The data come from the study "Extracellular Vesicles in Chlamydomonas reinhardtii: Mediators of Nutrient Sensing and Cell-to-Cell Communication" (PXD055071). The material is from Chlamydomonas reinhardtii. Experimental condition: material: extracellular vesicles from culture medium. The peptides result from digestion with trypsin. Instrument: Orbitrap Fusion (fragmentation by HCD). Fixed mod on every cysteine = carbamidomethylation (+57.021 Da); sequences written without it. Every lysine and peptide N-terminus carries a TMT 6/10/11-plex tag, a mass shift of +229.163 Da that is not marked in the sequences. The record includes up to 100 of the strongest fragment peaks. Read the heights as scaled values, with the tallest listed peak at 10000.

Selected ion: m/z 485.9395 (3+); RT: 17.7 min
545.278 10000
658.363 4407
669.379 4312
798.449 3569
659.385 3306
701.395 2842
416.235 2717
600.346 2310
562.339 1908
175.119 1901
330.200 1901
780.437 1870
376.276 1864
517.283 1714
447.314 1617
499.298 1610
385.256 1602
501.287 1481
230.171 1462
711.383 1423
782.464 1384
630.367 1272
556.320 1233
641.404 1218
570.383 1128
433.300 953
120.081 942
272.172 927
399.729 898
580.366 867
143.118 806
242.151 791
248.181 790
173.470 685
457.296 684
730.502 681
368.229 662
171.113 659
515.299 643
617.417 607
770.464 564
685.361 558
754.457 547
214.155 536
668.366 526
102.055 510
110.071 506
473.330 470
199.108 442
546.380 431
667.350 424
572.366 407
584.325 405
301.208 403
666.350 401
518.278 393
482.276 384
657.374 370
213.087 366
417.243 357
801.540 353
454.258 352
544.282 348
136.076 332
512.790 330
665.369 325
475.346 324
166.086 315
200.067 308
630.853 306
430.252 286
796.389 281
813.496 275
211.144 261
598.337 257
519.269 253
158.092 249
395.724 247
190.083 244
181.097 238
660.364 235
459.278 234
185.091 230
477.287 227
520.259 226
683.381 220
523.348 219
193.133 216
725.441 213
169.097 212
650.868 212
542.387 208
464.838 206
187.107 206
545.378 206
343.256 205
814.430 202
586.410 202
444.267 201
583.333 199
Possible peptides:
1. ADELPTTNPIR: high, 99%
Modifications: only the fixed ones | Molecular formula: C60[13C]4H107N16[15N]O21 | Theoretical neutral mass: 1454.7932 Da | Bond coverage: 9 of 10 | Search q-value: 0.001 | Taxon: Chlamydomonas reinhardtii | Residues the ladder does not order: P9-I10
Peak annotations:
immonium E: 102.06
y1-NH3: 158.09
int(PT-CO): 171.11
y1: 175.12
int(PT-H2O): 181.10
y3(2+): 193.13
int(PT): 199.11
int(LP): 211.14
cleaved tag: 230.17
b1: 301.21
y3-NH3: 368.23
y3: 385.26
y7(2+): 399.73
b2: 416.24
y4-NH3: 482.28
y4: 499.30
a3: 517.28
b3: 545.28
y5: 600.35
a4: 630.37
b4: 658.36
y6-H2O: 683.38
y6: 701.40
y7-H2O: 780.44
y7: 798.45